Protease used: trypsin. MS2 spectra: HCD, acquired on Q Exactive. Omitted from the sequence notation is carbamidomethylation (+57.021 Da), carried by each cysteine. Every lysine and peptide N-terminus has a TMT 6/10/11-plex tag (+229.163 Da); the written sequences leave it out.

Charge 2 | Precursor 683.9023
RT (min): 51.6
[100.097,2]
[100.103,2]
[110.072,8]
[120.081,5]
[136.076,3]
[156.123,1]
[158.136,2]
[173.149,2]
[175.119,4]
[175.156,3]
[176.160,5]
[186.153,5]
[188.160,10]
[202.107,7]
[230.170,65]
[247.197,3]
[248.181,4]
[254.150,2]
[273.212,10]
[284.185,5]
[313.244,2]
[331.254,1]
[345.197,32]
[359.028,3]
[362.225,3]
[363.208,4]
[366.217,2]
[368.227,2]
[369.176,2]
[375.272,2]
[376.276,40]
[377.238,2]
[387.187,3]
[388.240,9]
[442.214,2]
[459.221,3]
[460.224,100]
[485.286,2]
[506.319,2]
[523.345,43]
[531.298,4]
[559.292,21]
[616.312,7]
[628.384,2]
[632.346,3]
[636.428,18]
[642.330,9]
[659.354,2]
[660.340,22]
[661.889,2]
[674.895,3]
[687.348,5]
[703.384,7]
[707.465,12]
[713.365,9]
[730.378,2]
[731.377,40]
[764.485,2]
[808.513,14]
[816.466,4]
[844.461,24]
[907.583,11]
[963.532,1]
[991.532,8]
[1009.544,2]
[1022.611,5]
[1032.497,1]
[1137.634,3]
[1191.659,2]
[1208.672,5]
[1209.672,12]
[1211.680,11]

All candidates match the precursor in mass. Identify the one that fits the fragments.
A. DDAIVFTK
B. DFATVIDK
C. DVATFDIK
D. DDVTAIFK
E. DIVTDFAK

It's D: DDVTAIFK. Matches (b and y ions) = 6 for A, 4 for B, 4 for C, 14 for D and 4 for E.

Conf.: firm, 99%
Identified fragments: immonium F at 120.081, cleaved tag at 230.170, b1 at 345.197, y1 at 376.276, int DVTA at 387.187, b2-H2O at 442.214, b2 at 460.224, y2-NH3 at 506.319, y2 at 523.345, a3 at 531.298, b3 at 559.292, a4 at 632.346, y3 at 636.428, b4-H2O at 642.330, b4 at 660.340, prec-H2O++ at 674.895, a5 at 703.384, y4 at 707.465, b5-H2O at 713.365, b5 at 731.377, y5 at 808.513, a6 at 816.466, b6 at 844.461, y6 at 907.583, a7 at 963.532, b7 at 991.532, y7 at 1022.611